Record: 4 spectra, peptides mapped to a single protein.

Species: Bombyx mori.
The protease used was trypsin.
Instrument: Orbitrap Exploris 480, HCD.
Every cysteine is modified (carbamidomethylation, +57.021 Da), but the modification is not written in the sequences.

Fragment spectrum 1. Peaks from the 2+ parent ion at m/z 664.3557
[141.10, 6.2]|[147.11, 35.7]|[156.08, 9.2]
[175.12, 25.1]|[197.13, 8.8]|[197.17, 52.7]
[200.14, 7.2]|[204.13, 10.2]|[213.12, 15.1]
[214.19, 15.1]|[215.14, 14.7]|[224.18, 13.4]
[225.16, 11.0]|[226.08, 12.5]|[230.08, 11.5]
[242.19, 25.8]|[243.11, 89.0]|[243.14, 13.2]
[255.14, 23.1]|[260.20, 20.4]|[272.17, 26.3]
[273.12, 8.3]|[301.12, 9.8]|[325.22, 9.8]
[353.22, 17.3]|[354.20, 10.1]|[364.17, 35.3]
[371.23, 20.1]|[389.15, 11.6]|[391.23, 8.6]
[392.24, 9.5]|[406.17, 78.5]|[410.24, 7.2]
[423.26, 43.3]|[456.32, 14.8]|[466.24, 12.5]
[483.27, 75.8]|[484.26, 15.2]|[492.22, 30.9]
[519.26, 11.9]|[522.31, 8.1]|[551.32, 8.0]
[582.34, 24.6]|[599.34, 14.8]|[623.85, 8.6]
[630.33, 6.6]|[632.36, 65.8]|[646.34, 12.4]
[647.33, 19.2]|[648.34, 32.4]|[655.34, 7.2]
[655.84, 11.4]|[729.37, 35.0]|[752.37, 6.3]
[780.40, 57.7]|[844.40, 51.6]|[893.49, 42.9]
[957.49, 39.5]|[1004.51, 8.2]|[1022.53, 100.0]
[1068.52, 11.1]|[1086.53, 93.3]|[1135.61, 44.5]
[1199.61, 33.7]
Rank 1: KIEIDM[Oxidation]VPNPR, probability 99%
Identified fragments: y1 = 175.12, a2 = 214.19, b2-H2O = 224.18, b2-NH3 = 225.16, b2 = 242.19, y2-NH3 = 255.14, y2 = 272.17, b3-H2O = 353.22, b3-NH3 = 354.20, b3 = 371.23, y4-NH3 = 466.24, y4 = 483.27, y5 = 582.34, b5 = 599.34, precursor-CH4SO²⁺ = 632.36, precursor-NH3²⁺ = 655.84, y6 = 729.37, y7-CH4SO = 780.40, y7 = 844.40, y8-CH4SO = 893.49, y8 = 957.49, y9-CH4SO = 1022.53, y9-H2O = 1068.52, y9 = 1086.53, y10-CH4SO = 1135.61, y10 = 1199.61

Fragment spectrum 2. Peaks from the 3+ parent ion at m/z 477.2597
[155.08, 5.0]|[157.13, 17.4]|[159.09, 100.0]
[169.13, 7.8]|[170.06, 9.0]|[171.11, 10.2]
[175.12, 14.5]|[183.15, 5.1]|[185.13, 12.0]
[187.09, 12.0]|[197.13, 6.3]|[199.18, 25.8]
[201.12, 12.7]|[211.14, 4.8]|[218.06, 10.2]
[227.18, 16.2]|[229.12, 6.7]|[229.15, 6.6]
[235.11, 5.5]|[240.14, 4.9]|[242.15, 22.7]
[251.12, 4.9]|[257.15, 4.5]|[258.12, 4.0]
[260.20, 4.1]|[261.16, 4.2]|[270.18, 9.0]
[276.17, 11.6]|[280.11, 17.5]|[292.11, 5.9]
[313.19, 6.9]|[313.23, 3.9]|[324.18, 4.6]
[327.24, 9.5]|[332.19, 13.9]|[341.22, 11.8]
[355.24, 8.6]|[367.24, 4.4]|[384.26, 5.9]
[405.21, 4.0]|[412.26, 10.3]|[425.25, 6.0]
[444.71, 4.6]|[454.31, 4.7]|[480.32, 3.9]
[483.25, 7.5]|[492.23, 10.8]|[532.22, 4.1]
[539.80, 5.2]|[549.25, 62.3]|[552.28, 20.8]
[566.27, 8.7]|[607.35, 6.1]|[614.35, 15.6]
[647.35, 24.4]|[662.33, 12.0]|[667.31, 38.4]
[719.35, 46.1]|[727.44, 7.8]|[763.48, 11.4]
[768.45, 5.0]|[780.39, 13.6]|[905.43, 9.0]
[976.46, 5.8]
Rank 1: LAGLVAWGIGCGQK, probability 99%
Identified fragments: a2 = 157.13, W immonium = 159.09, internal GL = 171.11, b2 = 185.13, internal GC = 218.06, b3 = 242.15, internal AW = 258.12, internal GLV = 270.18, a4 = 327.24, y3 = 332.19, internal AGLV = 341.22, b4 = 355.24, y8-NH3²⁺ = 444.71, b5 = 454.31, y5-NH3 = 532.22, y5 = 549.25, y6 = 662.33, y7 = 719.35, b8 = 768.45, y8 = 905.43, y9 = 976.46

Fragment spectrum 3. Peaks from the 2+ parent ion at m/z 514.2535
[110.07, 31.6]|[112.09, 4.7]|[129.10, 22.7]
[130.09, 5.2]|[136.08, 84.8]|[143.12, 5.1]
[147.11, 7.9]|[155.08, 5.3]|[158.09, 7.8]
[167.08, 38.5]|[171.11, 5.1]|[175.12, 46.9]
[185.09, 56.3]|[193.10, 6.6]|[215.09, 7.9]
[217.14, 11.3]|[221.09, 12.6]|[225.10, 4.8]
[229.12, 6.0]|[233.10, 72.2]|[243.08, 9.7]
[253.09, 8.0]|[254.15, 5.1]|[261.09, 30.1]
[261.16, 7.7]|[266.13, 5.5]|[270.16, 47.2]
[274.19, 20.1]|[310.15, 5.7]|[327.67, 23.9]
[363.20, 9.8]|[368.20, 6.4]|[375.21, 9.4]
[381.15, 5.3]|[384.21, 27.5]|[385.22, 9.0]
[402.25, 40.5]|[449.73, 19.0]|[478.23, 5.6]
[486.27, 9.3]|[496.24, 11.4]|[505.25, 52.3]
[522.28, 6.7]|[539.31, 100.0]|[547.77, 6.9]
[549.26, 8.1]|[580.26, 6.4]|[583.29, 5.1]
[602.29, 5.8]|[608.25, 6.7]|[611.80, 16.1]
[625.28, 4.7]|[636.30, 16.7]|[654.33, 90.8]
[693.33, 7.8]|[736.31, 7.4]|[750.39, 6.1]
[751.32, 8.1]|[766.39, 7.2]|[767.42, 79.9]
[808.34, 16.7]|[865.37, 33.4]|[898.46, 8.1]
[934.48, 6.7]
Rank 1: EMLDHQVR, probability 99%
Identified fragments: H immonium = 110.07, R-NH3 immonium = 112.09, y1-NH3 = 158.09, y1 = 175.12, internal DH-CO = 225.10, internal LD = 229.12, a2 = 233.10, b2-H2O = 243.08, internal DH = 253.09, b2 = 261.09, internal HQ = 266.13, y4²⁺ = 270.16, y2 = 274.19, y5²⁺ = 327.67, y6-H2O²⁺ = 375.21, internal DHQ = 381.15, y6²⁺ = 384.21, y3-NH3 = 385.22, y3 = 402.25, y7²⁺ = 449.73, precursor-H2O²⁺ = 505.25, y4-NH3 = 522.28, y4 = 539.31, b5-H2O = 608.25, y5 = 654.33, b6-H2O = 736.31, y6-NH3 = 750.39, y6 = 767.42, y7 = 898.46

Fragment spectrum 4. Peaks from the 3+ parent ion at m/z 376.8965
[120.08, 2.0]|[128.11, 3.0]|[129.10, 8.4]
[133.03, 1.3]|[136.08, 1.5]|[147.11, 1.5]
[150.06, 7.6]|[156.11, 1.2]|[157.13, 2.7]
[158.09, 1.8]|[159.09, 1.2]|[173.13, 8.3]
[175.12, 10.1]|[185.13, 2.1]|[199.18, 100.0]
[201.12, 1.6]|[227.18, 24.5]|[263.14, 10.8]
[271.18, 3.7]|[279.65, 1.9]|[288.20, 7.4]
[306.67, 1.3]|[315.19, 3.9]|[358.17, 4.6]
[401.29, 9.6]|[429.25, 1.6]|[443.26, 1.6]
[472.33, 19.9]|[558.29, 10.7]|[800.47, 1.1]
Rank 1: SLKNDVALLR, probability 99%
Identified fragments: y1-NH3 = 158.09, a2 = 173.13, y1 = 175.12, b2 = 201.12, y2-NH3 = 271.18, b5²⁺ = 279.65, y2 = 288.20, internal KND = 358.17, y3 = 401.29, b4 = 443.26, y4 = 472.33, b5 = 558.29, y7 = 800.47

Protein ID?
Phenoloxidase-activating factor 2 (733001, Q1HPQ5).

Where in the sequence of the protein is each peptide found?
EMLDHQVR (211-218), SLKNDVALLR (233-242), KIEIDMVPNPR (293-303), LAGLVAWGIGCGQK (354-367).

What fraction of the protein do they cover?
The peptides cover 43 of the 399 residues, i.e. 11%.